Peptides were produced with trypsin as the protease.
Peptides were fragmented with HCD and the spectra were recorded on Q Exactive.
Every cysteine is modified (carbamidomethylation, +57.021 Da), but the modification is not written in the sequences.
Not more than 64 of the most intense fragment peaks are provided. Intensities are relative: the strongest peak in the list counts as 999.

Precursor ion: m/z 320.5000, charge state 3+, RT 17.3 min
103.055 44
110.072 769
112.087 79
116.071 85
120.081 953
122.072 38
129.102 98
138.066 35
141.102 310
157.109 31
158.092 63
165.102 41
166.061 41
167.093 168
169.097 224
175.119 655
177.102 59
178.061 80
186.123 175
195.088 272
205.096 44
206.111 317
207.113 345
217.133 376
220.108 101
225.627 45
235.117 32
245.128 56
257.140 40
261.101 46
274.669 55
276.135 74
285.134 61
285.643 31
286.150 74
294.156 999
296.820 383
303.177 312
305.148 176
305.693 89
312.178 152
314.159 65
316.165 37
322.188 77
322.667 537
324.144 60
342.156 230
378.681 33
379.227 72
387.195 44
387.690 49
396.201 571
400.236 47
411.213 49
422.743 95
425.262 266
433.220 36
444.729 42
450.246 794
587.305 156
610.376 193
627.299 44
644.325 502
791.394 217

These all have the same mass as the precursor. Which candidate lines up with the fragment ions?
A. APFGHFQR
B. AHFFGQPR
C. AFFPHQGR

Option A. Matching the b and y ions to the spectrum gives 13 for A, 3 for B and 2 for C.

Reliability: firm, 99%
Peaks accounted for: {"immonium H": 110.072, "immonium R-17": 112.087, "immonium F": 120.081, "a2": 141.102, "y1-18": 157.109, "y1-17": 158.092, "GH-28 internal": 167.093, "b2": 169.097, "y1": 175.119, "FG-28 internal": 177.102, "GH internal": 195.088, "FG internal": 205.096, "PF-28 internal": 217.133, "y3^2": 225.627, "PF internal": 245.128, "HF-28 internal": 257.140, "FQ internal": 276.135, "HF internal": 285.134, "y4-17^2": 285.643, "y2-17": 286.150, "y4^2": 294.156, "y7^3": 296.820, "y2": 303.177, "b3": 316.165, "y5^2": 322.667, "FGH internal": 342.156, "y6-17^2": 387.690, "y6^2": 396.201, "y3-17": 433.220, "y7^2": 444.729, "y3": 450.246, "y4": 587.305, "y5-17": 627.299, "y5": 644.325, "y6": 791.394}